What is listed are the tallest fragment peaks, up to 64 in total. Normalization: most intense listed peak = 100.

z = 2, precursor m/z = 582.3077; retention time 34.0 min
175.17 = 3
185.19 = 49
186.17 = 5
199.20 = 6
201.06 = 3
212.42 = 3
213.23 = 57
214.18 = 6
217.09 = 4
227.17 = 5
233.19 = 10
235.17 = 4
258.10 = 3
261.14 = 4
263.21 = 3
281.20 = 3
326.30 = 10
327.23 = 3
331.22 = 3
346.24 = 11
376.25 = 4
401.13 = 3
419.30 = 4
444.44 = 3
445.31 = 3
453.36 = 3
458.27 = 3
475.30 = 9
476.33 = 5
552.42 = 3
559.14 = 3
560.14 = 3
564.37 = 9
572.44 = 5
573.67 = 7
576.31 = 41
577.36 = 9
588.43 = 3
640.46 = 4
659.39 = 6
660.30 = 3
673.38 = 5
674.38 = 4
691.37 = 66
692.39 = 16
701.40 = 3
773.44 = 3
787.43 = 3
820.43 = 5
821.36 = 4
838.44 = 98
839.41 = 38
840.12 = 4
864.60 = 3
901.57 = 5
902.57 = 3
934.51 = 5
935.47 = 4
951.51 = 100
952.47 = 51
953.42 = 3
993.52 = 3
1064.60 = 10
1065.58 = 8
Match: VLLFDTEGNR
Probability correct: 99%
Molecular formula: C51H82N14O17 | Intensity explained: 78% | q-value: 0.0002 | Measured neutral mass: 1162.601 Da | Order not fixed by the main ion series: G8-N9
Peak identities:
951.51	y8
838.44	y7
691.37	y6
213.23	b2
952.47	y8 M+1
185.19	a2
576.31	y5
839.41	y7 M+1
692.39	y6 M+1
346.24	y3
326.30	b3
1064.60	y9
577.36	y5 M+1
475.30	y4
1065.58	y9 M+1
820.43	y7-H2O
673.38	y6-H2O
934.51	y8-NH3
445.31	a4
175.17	y1
458.27	y4-NH3
588.43	b5

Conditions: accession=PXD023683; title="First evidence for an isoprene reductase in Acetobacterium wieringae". Digested with trypsin. Instrument and fragmentation method: Orbitrap Fusion Lumos, HCD. Low-resolution MS/MS; allow 0.5 m/z on fragment masses.